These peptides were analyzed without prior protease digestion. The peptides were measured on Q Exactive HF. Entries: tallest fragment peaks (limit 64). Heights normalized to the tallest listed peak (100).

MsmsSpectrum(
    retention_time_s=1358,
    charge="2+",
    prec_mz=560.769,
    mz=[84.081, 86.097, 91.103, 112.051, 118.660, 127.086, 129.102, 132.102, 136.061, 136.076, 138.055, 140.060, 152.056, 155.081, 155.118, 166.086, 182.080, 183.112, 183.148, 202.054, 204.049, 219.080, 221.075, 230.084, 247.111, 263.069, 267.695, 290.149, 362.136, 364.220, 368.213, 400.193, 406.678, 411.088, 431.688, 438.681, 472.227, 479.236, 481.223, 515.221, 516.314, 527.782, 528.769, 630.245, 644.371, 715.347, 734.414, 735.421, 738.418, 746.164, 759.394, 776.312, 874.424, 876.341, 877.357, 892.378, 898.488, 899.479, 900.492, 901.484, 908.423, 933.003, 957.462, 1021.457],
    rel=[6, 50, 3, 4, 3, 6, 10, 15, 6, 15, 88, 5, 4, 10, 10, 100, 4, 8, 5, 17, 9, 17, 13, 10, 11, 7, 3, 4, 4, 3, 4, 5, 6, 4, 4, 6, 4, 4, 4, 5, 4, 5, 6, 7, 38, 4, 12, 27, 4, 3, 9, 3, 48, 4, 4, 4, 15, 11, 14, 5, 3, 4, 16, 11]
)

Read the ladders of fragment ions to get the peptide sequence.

At charge 2+, a precursor m/z of 560.769 gives a neutral mass of 1119.523 Da.

y ions in order from the C-terminus, measured from water plus a proton (19.018):
y1 132.102: +113.084 = L/I
y? 516.314: +384.212 = residues not identified by this step
y? 644.371: +128.057 = Q
y? 759.394: +115.023 = D
y? 874.424: +115.030 = D
y? 1021.457: +147.033 = M(+15.99)
MH+ minus the last y ion: 99.07 = V

b ions in order from the N-terminus, measured from a proton (1.007):
b2 247.111: +246.104 = perhaps M(+15.99) + V (order unknown)
b3 362.136: +115.025 = D
b? 876.341: +514.205 = residues not identified by this step
Remainder from the last b ion to MH+ minus water: 226.18 = a mass that would fit L/I + L/I

Between the cleavages of b 876.341 and y 516.314, by the precursor mass: 271.12 = perhaps D + R (order unknown)
Between the cleavages of b 876.341 and y 132.102, by the precursor mass: 113.09 = L/I

From these steps alone: VM(ox)DDQ{271.12}LL. Mass does not tell L from I, so L stands for either.

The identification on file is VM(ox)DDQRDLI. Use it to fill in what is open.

271.12 Da is RD, whose residues add up to 271.128.
Its calculated mass is 1119.523 Da, and the precursor gives 1119.523.

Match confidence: near certain
Peak annotations: 86.10 [imm(L/I)], 132.10 [y1], 183.11 [b2-CH4SO], 247.11 [b2], 362.14 [b3], 400.19 [int(DQR)], 438.68 [b7++], 515.22 [int(DDQR)], 516.31 [y4], 528.77 [parent-CH4SO++], 644.37 [y5], 759.39 [y6], 874.42 [y7], 876.34 [b7], 957.46 [y8-CH4SO], 1021.46 [y8]